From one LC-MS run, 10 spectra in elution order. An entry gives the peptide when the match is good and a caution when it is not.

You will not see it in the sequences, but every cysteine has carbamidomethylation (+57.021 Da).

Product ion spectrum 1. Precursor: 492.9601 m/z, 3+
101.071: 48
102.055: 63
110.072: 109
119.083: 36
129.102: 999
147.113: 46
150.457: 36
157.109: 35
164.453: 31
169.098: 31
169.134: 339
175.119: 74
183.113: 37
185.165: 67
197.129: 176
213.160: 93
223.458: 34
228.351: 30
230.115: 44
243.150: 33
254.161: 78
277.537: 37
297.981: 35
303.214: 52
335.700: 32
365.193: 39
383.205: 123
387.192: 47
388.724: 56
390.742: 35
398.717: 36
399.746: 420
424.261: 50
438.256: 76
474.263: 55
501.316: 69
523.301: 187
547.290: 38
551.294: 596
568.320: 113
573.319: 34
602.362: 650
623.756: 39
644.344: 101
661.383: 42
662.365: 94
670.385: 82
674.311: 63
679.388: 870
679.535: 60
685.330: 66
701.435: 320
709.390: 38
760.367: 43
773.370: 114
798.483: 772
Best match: no reliable match

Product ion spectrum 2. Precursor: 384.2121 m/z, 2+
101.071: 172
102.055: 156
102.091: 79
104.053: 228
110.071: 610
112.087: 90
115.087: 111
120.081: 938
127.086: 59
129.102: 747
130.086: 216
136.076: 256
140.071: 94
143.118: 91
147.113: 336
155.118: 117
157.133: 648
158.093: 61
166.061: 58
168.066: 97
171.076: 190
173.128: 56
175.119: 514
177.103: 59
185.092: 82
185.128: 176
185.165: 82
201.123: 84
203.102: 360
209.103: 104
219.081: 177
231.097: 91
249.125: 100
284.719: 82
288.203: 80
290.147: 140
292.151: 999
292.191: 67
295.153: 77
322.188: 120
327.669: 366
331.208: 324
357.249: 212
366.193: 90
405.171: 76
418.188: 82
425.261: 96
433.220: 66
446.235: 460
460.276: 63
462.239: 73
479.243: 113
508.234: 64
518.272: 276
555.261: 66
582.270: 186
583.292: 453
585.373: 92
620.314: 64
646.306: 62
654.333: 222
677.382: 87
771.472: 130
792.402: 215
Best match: LAHAEAR
Assignment confidence: 0.35
Close rivals: none
Peak annotations:
102.055,imm. E
110.071,imm. H
112.087,imm. R-NH3
157.133,a2+
158.093,y1-NH3+
175.119,y1+
185.128,b2+
292.151,y5++
322.188,b3+
327.669,y6++
446.235,y4+
583.292,y5+
654.333,y6+

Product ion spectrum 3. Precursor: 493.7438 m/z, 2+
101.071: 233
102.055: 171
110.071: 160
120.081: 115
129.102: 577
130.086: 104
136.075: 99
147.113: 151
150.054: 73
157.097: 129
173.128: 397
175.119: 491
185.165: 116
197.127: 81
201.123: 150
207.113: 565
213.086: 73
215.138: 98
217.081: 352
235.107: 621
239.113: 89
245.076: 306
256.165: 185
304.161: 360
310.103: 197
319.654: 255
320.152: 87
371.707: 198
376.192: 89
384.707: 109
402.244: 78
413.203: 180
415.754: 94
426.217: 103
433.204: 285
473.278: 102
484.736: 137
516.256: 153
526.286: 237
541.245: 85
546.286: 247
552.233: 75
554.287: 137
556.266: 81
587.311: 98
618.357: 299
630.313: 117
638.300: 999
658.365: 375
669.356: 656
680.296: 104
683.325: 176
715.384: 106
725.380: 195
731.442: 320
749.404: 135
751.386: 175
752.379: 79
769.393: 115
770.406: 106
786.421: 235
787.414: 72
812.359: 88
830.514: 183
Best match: SFLPDNHR isolated at M+1
Assignment confidence: 0.30
Close rivals: TIAMHEER (prob. 0.20)
Peak annotations for the leading candidate:
110.071,imm. H
120.081,imm. F
175.119,y1+
207.113,a2+
235.107,b2+
319.654,y5++
376.192,y6++
426.217,y3+
484.736,parent-NH3++
541.245,y4+
638.300,y5+
751.386,y6+
Probably co-isolated: GVVLSEVKR [z=2] - b2+ 157.097, b3+ 256.165, y5+ 618.357, y6+ 731.442, y7+ 830.514

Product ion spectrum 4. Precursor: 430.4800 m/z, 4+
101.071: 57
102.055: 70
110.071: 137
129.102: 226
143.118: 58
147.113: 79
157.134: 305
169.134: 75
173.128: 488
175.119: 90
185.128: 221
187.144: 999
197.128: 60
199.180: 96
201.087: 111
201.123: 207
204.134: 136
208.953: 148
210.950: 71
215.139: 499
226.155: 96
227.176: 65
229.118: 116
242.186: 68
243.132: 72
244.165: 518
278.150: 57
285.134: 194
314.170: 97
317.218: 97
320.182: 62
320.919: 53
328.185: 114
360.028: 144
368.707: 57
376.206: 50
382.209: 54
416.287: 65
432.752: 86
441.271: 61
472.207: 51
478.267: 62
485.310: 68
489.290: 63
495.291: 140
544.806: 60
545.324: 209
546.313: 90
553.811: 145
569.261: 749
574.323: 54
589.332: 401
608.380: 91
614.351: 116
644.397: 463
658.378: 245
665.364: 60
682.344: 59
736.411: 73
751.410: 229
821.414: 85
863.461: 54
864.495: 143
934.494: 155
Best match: no peptide assigned
Some peaks fit a peptide that may have been co-isolated: IAEILHEAGLPK [z=3] - y1+ 147.113, b2+ 185.128, y2+ 244.165, b3+ 314.170, y5+ 485.310, y6+ 614.351, y7+ 751.410, y8+ 864.495, b9+ 934.494

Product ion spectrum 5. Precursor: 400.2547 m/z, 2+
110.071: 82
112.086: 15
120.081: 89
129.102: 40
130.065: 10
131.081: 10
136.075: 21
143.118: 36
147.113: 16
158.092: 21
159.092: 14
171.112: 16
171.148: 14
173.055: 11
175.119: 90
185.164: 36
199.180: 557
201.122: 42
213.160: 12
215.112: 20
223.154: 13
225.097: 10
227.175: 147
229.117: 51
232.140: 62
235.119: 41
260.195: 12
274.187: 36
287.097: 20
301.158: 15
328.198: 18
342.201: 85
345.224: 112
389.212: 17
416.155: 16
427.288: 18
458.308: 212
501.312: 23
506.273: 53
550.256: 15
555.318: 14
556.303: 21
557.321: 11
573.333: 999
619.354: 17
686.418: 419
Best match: ILDLIGR
Assignment confidence: 0.95
Close rivals: none
Chemical formula: C36H66N10O10 | Order taken from the database: none
Peak annotations:
112.086,imm. R-NH3
143.118,internal IG-CO
158.092,y1-NH3+
171.112,internal IG
175.119,y1+
199.180,a2+
201.122,internal LD-CO
215.112,y2-NH3+
227.175,b2+
229.117,internal LD
232.140,y2+
328.198,y3-NH3+
342.201,b3+
345.224,y3+
458.308,y4+
555.318,y5-H2O+
556.303,y5-NH3+
573.333,y5+
686.418,y6+

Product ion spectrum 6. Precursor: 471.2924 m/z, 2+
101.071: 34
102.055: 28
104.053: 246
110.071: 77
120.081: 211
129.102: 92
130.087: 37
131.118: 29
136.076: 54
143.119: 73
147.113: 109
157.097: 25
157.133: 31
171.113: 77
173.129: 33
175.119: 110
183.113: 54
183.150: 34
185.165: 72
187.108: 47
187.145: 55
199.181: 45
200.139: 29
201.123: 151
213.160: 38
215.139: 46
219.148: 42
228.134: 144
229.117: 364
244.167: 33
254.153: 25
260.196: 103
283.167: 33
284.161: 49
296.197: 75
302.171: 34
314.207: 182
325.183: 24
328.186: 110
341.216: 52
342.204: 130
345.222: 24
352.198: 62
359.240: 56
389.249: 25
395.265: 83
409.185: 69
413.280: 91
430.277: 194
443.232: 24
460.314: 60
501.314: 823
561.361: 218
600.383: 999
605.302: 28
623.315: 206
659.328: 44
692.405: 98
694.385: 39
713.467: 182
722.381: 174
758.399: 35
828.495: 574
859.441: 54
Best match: not identified
Some peaks fit a peptide that may have been co-isolated: TLHGVDVMTSILK [z=3] - y1+ 147.113, b2+ 215.139, y2+ 260.196, b3+ 352.198, y4+ 460.314, y5+ 561.361, b6+ 623.315, y6+ 692.405, b7+ 722.381

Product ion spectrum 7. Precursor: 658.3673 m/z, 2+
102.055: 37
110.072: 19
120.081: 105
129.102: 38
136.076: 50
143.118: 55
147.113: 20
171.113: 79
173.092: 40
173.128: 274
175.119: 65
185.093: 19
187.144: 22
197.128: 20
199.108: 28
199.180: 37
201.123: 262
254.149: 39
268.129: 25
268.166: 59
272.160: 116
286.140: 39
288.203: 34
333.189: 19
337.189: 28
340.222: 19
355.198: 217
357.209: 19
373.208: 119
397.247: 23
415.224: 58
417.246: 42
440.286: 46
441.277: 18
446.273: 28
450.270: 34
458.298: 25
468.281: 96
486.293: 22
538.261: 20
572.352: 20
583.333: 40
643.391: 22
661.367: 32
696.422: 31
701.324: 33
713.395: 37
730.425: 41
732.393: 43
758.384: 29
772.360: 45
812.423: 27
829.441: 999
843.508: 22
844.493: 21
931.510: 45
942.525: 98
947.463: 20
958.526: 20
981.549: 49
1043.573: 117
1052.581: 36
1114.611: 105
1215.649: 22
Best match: no peptide assigned
Some peaks fit a peptide that may have been co-isolated: SLATLPSLDELR [z=2] - y1+ 175.119, b2+ 201.123, b3+ 272.160, y2+ 288.203, b4+ 373.208, y3+ 417.246, b5+ 486.293, y6+ 732.393, y7+ 829.441, y8+ 942.525, y9+ 1043.573, y10+ 1114.611

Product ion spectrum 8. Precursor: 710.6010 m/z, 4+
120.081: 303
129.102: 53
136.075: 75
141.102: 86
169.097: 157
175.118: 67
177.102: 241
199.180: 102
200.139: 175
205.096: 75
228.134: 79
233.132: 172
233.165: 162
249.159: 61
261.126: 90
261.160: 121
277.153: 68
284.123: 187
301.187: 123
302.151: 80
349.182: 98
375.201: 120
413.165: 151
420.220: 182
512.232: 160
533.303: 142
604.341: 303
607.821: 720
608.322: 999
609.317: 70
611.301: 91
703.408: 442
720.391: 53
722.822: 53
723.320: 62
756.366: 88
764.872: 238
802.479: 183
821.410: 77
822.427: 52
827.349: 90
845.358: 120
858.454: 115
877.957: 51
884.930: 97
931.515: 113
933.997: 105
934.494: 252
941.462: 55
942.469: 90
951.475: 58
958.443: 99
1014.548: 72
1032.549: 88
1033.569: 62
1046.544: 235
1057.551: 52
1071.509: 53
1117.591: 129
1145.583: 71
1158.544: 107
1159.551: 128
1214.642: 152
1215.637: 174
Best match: AGEKADDGTLLGMNFYVEGVDDKLPGK
Assignment confidence: 0.60
Close rivals: none
Peak annotations:
120.081,imm. F
129.102,y1-H2O+
136.075,imm. Y
301.187,y3+
827.349,b9-H2O+
845.358,b9+
884.930,y16++
941.462,y17++
958.443,b10+
1057.551,y10+
Probably co-isolated: GFPADEVVALASSR [z=2] - y1+ 175.118, b2+ 205.096, b3+ 302.151, y3+ 349.182, y4+ 420.220, y5+ 533.303, y6+ 604.341, y7+ 703.408, y8+ 802.479, y9+ 931.515, y10+ 1046.544

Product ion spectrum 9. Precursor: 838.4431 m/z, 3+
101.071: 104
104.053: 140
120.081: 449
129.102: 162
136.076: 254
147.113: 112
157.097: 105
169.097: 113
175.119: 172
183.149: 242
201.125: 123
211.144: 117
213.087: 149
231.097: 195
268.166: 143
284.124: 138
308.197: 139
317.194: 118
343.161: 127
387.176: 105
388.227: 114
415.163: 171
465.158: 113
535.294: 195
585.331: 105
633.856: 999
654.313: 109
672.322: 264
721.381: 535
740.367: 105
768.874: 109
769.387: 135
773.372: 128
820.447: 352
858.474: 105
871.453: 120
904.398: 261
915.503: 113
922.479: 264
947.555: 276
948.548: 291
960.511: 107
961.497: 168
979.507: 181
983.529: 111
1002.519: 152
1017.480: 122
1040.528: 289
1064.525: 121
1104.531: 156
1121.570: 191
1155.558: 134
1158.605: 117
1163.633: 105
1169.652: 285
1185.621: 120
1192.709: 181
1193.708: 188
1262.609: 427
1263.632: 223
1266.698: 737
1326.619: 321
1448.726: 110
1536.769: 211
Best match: SATNSPSIIFSAAPPTIEDIAAIAR
Assignment confidence: 0.60
Close rivals: none
Peak annotations:
120.081,imm. F
175.119,y1+
585.331,y11++
633.856,y12++
858.474,y8+
871.453,b9+
1169.652,y11+
1266.698,y12+
Probably co-isolated: TEVGVDAPPLPIGNDGYVWFNVR [z=3] - b2+ 231.097, b7+ 672.322, y5+ 721.381, y6+ 820.447, b10+ 979.507, y8+ 1040.528, y9+ 1155.558, y11+ 1326.619, y13+ 1536.769

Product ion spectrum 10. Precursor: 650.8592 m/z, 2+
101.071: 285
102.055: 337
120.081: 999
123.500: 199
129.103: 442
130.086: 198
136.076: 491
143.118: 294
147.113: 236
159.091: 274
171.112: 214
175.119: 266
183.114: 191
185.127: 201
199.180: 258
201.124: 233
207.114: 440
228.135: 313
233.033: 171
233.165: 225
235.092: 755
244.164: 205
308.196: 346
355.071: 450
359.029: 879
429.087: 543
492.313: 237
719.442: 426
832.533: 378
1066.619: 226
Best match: no peptide assigned

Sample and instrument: FASP (pure cultures, matrix 1) or S-Trap (matrices 2, 3) lysis and tryptic digestion, C18 desalting; peptides mixed at defined ratios; 1 µg on 75 cm C18 nanoLC, 140 min gradient, Orbitrap Exploris 480 DDA top15. Cleavage enzyme: trypsin. Acquisition details: instrument Orbitrap Exploris 480, fragmentation HCD.